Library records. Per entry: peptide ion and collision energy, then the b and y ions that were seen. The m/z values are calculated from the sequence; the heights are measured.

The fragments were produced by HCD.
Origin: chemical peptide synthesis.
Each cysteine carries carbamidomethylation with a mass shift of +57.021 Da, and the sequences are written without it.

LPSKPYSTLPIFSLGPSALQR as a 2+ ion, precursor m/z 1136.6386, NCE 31
175.12 / 11% [y1]
211.14 / 27% [b2]
298.18 / 23% [b3]
303.18 / 3% [y2]
416.26 / 3% [y3]
426.27 / 53% [b4]
487.30 / 2% [y4]
523.32 / 3% [b5]
671.38 / 9% [y6]
686.39 / 8% [b6]
728.40 / 23% [y7]
773.42 / 7% [b7]
841.49 / 7% [y8]
874.47 / 12% [b8]
875.48 / 7% [y16++]
924.01 / 6% [y17++]
928.52 / 12% [y9]
987.55 / 28% [b9]
988.05 / 11% [y18++]
1031.57 / 5% [y19++]
1075.59 / 12% [y10]
1188.67 / 3% [y11]
1197.69 / 2% [b11]
1285.73 / 100% [y12]
1344.76 / 2% [b12]
1398.81 / 16% [y13]
1499.86 / 11% [y14]
1544.87 / 2% [b14]
1586.89 / 11% [y15]
1601.89 / 2% [b15]
1749.95 / 7% [y16]
1847.01 / 69% [y17]

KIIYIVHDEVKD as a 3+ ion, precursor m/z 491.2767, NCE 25
134.04 / 21% [y1]
242.19 / 11% [b2]
262.14 / 12% [y2]
355.27 / 4% [b3]
361.21 / 12% [y3]
371.67 / 24% [y6++]
421.21 / 7% [y7++]
434.28 / 12% [b7++]
477.75 / 7% [y8++]
490.25 / 5% [y4]
518.33 / 5% [b4]
556.31 / 32% [b9++]
559.28 / 33% [y9++]
605.28 / 17% [y5]
605.85 / 31% [b10++]
615.82 / 100% [y10++]
631.42 / 13% [b5]
669.89 / 7% [b11++]
672.36 / 59% [y11++]
730.49 / 9% [b6]
742.34 / 17% [y6]
841.41 / 7% [y7]
954.49 / 5% [y8]
1111.61 / 1% [b9]
1117.55 / 5% [y9]

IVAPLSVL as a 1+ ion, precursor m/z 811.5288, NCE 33
213.16 / 16% [b2]
284.20 / 12% [b3]
318.20 / 11% [y3]
381.25 / 22% [b4]
528.34 / 100% [y5]
581.37 / 19% [b6]
599.38 / 27% [y6]

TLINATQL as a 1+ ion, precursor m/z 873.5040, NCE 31
215.14 / 100% [b2]
260.16 / 56% [y2]
328.22 / 30% [b3]
361.21 / 28% [y3]
442.27 / 29% [b4]
513.30 / 67% [b5]
546.29 / 10% [y5]
614.35 / 16% [b6]
742.41 / 13% [b7]

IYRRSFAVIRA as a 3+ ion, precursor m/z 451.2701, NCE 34
277.15 / 22% [b2]
295.18 / 44% [b4++]
338.70 / 33% [b5++]
359.24 / 56% [y3]
447.75 / 56% [b7++]
458.31 / 100% [y4]
460.28 / 22% [y8++]
497.29 / 89% [b8++]
529.35 / 78% [y5]
553.83 / 33% [b9++]
676.41 / 22% [y6]
763.45 / 33% [y7]

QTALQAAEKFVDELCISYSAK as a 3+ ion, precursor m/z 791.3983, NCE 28
147.11 / 19% [y1]
218.15 / 11% [y2]
230.11 / 35% [b2]
301.15 / 18% [b3]
305.18 / 29% [y3]
414.23 / 18% [b4]
414.70 / 9% [y7++]
468.25 / 25% [y4]
471.24 / 7% [y8++]
542.29 / 5% [b5]
555.28 / 65% [y5]
668.36 / 44% [y6]
684.37 / 7% [b7]
716.36 / 5% [b13++]
780.39 / 24% [y13++]
813.41 / 10% [b8]
828.39 / 100% [y7]
844.91 / 13% [y14++]
880.43 / 29% [y15++]
915.95 / 62% [y16++]
941.48 / 49% [y8]
979.98 / 39% [y17++]
1036.52 / 40% [y18++]
1070.52 / 45% [y9]
1072.04 / 64% [y19++]
1122.56 / 13% [y20++]
1185.55 / 80% [y10]
1284.61 / 38% [y11]
1431.68 / 27% [y12]
1559.78 / 7% [y13]
1688.82 / 5% [y14]

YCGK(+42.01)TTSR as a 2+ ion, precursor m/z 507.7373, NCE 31
175.12 / 9% [y1]
262.15 / 4% [y2]
324.10 / 14% [b2]
363.20 / 7% [y3]
426.21 / 25% [y7++]
464.25 / 23% [y4]
551.23 / 2% [b4]
634.35 / 9% [y5]
691.37 / 100% [y6]
851.40 / 34% [y7]

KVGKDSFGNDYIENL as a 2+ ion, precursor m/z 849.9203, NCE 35
132.10 / 32% [y1]
228.17 / 19% [b2]
246.14 / 64% [y2]
285.19 / 12% [b3]
375.19 / 14% [y3]
413.29 / 25% [b4]
467.24 / 10% [b9++]
488.27 / 3% [y4]
524.76 / 100% [b10++]
528.31 / 18% [b5]
606.29 / 41% [b11++]
615.35 / 14% [b6]
662.83 / 11% [b12++]
727.35 / 7% [b13++]
762.41 / 18% [b7]
819.44 / 10% [b8]
933.48 / 18% [b9]
1048.51 / 48% [b10]
1084.49 / 3% [y9]
1211.57 / 48% [b11]
1324.65 / 15% [b12]
1453.70 / 3% [b13]